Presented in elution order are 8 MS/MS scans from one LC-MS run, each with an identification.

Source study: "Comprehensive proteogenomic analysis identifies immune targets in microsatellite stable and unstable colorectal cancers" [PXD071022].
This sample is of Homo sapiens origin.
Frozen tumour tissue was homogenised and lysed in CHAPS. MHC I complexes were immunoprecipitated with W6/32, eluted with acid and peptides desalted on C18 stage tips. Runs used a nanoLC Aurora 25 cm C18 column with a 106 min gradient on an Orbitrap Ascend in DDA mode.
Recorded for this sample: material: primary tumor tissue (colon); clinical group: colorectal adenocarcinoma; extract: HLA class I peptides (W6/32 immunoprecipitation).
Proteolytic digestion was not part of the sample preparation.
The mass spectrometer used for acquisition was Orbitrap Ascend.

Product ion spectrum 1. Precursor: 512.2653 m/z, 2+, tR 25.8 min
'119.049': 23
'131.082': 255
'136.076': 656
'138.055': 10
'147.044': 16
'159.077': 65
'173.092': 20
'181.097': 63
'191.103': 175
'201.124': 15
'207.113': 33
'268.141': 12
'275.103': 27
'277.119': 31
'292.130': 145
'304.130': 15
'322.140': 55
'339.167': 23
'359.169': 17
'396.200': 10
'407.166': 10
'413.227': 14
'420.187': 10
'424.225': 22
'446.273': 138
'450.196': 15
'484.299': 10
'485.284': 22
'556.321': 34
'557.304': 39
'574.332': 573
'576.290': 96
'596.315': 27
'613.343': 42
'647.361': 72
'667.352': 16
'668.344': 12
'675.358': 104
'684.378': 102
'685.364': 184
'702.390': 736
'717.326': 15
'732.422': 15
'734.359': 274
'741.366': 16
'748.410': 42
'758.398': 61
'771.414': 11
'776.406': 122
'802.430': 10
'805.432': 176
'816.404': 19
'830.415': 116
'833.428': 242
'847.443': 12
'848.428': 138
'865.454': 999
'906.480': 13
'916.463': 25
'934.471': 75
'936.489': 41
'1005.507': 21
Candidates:
  SAYQQRVTA 0.99
Formula: C43H70N14O15; Precursor mass error: +1.5 ppm; Measured neutral mass: 1022.516 Da
Fragment matches: a2+ (131.082), Imm-Y (136.076), b2+ (159.077), y2-H2O+ (173.092), y2+ (191.103), internal VT (201.124), internal YQ (292.130), b3-H2O+ (304.130), b3+ (322.140), b6-NH3++ (359.169), internal QQR (413.227), internal YQQ (420.187), y7-H2O++ (424.225), y4+ (446.273), b4+ (450.196), internal QRVT (485.284), y5-H2O+ (556.321), y5-NH3+ (557.304), y5+ (574.332), internal YQQR (576.290), y6-H2O+ (684.378), y6-NH3+ (685.364), y6+ (702.390), b6-NH3+ (717.326), b6+ (734.359), a7+ (805.432), b7-NH3+ (816.404), b7+ (833.428), y7-H2O+ (847.443), y7-NH3+ (848.428), y7+ (865.454), a8+ (906.480), b8-H2O+ (916.463), b8+ (934.471), y8+ (936.489)

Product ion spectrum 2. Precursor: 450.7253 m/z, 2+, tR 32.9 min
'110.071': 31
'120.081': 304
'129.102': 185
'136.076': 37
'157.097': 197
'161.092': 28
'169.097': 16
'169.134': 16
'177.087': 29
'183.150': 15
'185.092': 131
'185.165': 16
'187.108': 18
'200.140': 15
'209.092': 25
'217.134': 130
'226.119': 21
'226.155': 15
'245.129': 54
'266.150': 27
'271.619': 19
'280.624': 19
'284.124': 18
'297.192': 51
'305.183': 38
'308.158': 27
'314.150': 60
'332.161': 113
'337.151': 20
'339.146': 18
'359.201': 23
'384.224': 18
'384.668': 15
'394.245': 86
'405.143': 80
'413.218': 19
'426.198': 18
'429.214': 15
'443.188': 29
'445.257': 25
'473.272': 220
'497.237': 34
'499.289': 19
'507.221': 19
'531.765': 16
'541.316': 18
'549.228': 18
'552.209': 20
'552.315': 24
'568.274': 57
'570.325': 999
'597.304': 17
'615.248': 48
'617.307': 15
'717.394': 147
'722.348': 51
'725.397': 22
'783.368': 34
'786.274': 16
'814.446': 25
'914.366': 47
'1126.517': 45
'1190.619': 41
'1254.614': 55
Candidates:
  DPAAAAAATAA 0.85
Formula: C37H61N11O15; Precursor mass error: +1.3 ppm; Measured neutral mass: 899.436 Da
Fragment matches: y2+ (161.092), a2+ (185.092), b3+ (284.124), b4-H2O+ (337.151), b5+ (426.198), b6+ (497.237), b7+ (568.274), b9-H2O+ (722.348)
Likely also present: SPFPPAKSA, charge 2, m/z 451.24; its peaks: y2+ (177.087), y3+ (305.183), b3+ (332.161), b4+ (429.214), y5+ (473.272), y6+ (570.325), b6+ (597.304), y7+ (717.394), b7+ (725.397), y8+ (814.446)

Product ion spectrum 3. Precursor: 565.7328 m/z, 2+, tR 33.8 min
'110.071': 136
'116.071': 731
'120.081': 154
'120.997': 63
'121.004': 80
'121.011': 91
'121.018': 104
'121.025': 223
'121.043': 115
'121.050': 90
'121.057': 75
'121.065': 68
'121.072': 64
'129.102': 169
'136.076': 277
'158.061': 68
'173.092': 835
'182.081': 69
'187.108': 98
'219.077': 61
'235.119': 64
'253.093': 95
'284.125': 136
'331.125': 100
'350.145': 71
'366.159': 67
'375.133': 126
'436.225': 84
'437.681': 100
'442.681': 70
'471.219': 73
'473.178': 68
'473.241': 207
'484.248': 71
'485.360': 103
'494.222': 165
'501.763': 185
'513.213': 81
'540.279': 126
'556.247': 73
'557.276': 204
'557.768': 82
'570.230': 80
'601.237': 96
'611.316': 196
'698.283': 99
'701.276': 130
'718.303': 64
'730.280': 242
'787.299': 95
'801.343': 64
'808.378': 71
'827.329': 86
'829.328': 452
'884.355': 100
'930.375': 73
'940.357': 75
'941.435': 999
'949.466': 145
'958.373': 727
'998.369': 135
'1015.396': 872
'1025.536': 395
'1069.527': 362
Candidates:
  MPHDYGQEGP 0.99
Formula: C48H67N13O17S; Precursor mass error: +1.1 ppm; Measured neutral mass: 1129.451 Da
Fragment matches: Imm-H (110.071), y1+ (116.071), Imm-Y (136.076), y2+ (173.092), internal PH (235.119), internal HD (253.093), y3-H2O+ (284.125), internal PHD (350.145), b3+ (366.159), y8-H2O++ (442.681), internal HDYG (473.178), internal PHDY (513.213), internal PHDYG (570.230), b6+ (701.276), b7+ (829.328), y8-H2O+ (884.355), a8+ (930.375), b8-H2O+ (940.357), b8+ (958.373), b9-NH3+ (998.369), b9+ (1015.396)

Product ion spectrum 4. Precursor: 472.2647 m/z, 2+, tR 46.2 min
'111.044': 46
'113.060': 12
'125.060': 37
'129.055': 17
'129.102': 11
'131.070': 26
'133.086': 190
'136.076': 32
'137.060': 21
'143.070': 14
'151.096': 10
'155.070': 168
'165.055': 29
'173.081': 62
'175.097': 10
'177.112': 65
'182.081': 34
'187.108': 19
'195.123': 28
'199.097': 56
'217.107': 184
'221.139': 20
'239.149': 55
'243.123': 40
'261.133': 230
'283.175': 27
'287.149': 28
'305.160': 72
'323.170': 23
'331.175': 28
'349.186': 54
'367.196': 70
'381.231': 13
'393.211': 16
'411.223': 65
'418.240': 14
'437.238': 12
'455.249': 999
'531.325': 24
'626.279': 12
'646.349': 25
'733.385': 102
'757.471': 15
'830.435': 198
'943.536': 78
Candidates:
  LPSDLTRAA 0.90
Formula: C40H70N12O14; Precursor mass error: +1.5 ppm; Measured neutral mass: 942.515 Da
Fragment matches: y7++ (367.196), y4+ (418.240), y5+ (531.325), y6+ (646.349), y7+ (733.385), y8+ (830.435)

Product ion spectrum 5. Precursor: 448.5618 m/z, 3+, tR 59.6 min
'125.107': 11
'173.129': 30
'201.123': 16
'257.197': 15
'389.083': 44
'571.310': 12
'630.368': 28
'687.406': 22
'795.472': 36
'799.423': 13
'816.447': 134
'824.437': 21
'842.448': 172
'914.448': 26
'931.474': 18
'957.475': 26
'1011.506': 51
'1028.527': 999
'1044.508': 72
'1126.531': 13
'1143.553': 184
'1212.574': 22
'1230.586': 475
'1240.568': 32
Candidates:
  LSDPDEVARRW 0.99
Formula: C58H90N18O19; Precursor mass error: +0.5 ppm; Measured neutral mass: 1342.664 Da
Fragment matches: a2+ (173.129), b2+ (201.123), y4-NH3+ (571.310), y5+ (687.406), y6-NH3+ (799.423), y6+ (816.447), y7-NH3+ (914.448), y7+ (931.474), y8-NH3+ (1011.506), y8+ (1028.527), y9-NH3+ (1126.531), y9+ (1143.553), y10-H2O+ (1212.574), y10+ (1230.586)

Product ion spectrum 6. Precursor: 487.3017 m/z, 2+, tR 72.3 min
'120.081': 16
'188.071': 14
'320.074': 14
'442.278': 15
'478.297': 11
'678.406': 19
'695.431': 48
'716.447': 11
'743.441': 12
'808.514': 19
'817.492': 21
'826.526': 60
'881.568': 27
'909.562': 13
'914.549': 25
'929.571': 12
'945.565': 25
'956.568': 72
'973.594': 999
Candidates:
  RTALPRIF 0.90
Formula: C45H76N14O10; Precursor mass error: +2.0 ppm; Measured neutral mass: 972.589 Da
Fragment matches: Imm-F (120.081), b4+ (442.278), parent-H2O++ (478.297), b6-NH3+ (678.406), b6+ (695.431), y6+ (716.447), b7+ (808.514), y7+ (817.492), parent+ (973.594)

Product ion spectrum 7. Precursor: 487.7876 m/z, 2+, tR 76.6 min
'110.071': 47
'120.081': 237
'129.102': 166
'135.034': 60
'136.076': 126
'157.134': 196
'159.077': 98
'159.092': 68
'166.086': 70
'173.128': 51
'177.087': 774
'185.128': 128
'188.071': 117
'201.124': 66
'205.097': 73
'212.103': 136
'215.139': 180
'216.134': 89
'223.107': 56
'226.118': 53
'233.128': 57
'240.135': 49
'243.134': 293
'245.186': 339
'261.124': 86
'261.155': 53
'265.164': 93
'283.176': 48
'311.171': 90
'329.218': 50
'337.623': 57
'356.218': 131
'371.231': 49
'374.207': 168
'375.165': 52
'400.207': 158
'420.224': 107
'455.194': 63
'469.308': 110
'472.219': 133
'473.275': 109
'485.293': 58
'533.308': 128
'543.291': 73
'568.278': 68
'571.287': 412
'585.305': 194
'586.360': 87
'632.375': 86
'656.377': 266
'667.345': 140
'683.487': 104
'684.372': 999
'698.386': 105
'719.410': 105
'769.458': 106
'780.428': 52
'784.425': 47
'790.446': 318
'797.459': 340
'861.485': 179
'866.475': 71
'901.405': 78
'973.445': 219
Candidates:
  LAASVISKW 0.90
Formula: C46H75N11O12; Precursor mass error: +1.0 ppm; Measured neutral mass: 973.561 Da
Fragment matches: a2+ (157.134), Imm-W (159.092), b2+ (185.128), y1+ (205.097), y3+ (420.224), y4+ (533.308), y5+ (632.375), y6+ (719.410), y7+ (790.446), y8+ (861.485)

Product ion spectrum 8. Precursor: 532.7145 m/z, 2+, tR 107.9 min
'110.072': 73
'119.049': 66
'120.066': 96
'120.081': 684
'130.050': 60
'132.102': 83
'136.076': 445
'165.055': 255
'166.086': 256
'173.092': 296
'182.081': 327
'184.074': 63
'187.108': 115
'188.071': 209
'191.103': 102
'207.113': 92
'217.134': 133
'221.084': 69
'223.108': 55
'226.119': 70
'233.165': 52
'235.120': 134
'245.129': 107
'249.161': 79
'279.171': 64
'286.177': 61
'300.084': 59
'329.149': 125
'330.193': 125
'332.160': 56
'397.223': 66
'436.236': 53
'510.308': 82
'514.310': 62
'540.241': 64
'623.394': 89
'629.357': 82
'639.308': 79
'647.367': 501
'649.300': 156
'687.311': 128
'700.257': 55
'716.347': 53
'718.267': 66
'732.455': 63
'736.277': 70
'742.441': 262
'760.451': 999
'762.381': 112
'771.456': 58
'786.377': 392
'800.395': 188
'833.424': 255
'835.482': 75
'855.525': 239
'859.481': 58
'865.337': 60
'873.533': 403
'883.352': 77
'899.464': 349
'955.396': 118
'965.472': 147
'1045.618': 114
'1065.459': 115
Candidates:
  DSDPFSSFY 0.90
Formula: C49H61N9O18; Precursor mass error: +0.9 ppm; Measured neutral mass: 1063.414 Da
Fragment matches: Imm-F (120.081), Imm-Y (136.076), y1+ (182.081), b3-H2O+ (300.084), y2+ (329.149), b7-H2O+ (718.267), b7+ (736.277), b8-H2O+ (865.337), b8+ (883.352)